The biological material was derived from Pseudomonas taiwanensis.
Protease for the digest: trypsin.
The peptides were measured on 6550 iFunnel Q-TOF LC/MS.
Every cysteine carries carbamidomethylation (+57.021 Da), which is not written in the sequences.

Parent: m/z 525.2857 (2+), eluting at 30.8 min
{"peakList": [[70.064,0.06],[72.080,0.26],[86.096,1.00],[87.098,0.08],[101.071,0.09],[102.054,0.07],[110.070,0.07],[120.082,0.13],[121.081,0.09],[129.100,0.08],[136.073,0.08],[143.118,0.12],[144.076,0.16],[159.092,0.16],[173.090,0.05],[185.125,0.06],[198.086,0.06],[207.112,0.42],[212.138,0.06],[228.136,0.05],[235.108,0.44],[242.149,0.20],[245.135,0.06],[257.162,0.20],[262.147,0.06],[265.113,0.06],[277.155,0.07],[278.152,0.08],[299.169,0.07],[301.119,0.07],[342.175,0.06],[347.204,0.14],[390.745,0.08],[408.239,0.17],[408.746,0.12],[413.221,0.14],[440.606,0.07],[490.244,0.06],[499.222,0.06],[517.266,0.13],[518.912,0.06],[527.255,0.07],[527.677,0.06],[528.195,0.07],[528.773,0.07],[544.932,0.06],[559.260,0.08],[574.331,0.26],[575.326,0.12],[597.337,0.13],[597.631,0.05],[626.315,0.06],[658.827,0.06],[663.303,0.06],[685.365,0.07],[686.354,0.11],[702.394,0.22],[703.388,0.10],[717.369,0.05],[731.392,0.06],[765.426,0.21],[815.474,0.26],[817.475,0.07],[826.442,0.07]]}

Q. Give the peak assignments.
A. 86.096 = imm. L/I | 87.098 = imm. L/I 13C | 101.071 = imm. Q | 120.082 = imm. F | 173.090 = int. AT | 207.112 = a2 | 228.136 = int. NL | 235.108 = b2 | 242.149 = int. LQ | 299.169 = int. NLA | 347.204 = y3 | 408.239 = y7(2+) | 574.331 = y5 | 685.365 = b6-H2O | 686.354 = b6-NH3 | 702.394 = y6 | 815.474 = y7

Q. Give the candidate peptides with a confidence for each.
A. SFLQNLATR (99%)

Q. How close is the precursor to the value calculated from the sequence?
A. Compared with the calculated m/z (525.2905), the error amounts to -9.2 ppm.

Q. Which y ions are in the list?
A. y3, y5, y6 and y7.

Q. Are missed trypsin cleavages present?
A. Count: 0.

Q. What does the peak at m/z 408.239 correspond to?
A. mz=408.239; ion=y7(2+); description=the last 7 residues (LQNLATR), charge 2+